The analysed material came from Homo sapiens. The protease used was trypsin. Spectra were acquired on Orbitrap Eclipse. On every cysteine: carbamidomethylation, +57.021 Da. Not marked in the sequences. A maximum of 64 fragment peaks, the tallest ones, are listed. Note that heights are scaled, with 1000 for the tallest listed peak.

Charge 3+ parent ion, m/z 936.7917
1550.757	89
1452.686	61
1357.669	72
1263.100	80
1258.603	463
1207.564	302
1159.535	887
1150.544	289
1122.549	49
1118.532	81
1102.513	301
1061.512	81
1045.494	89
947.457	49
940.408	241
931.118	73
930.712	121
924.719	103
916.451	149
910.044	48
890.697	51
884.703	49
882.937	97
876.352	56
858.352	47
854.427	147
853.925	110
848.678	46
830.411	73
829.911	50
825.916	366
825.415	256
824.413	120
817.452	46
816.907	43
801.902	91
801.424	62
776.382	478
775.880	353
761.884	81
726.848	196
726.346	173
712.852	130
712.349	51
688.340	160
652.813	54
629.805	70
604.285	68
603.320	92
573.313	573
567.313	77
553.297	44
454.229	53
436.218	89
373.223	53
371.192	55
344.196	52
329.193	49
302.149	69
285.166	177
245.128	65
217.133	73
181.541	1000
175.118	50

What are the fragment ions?
y1: 175.118
internal PF-CO: 217.133
internal PF: 245.128
b2: 285.166
internal GPF: 302.149
y3: 329.193
internal PFV: 344.196
y5: 573.313
b10++: 604.285
y12++: 629.805
b11++: 652.813
y6: 688.340
b12++: 726.346
b12++ M+1: 726.848
b13++: 775.880
b13++ M+1: 776.382
y7: 801.424
b14-NH3++: 816.907
b14++: 825.415
b14++ M+1: 825.916
y16++: 829.911
y16++ M+1: 830.411
b15++: 853.925
b15++ M+1: 854.427
y8: 916.451
precursor-NH3+++: 931.118
b7: 940.408
y9: 1045.494
y10: 1102.513
b20++: 1118.532
a9: 1122.549
b9: 1150.544
y11: 1159.535
b10: 1207.564
y12: 1258.603
y13: 1357.669
b13: 1550.757

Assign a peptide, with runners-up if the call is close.
RQPPWCDPLGPFVVGGEDLDPFGPR (firm, 99%)

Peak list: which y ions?
y1, y3, y5, y6, y7, y8, y9, y10, y11, y12, y13 and y16.

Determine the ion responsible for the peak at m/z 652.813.
m/z 652.813 corresponds to b11++, i.e. the first 11 residues (RQPPWCDPLGP), charge 2+.

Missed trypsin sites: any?
The peptide has 1, after R1.

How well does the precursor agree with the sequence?
The expected m/z is 936.7903, making the error +1.5 ppm.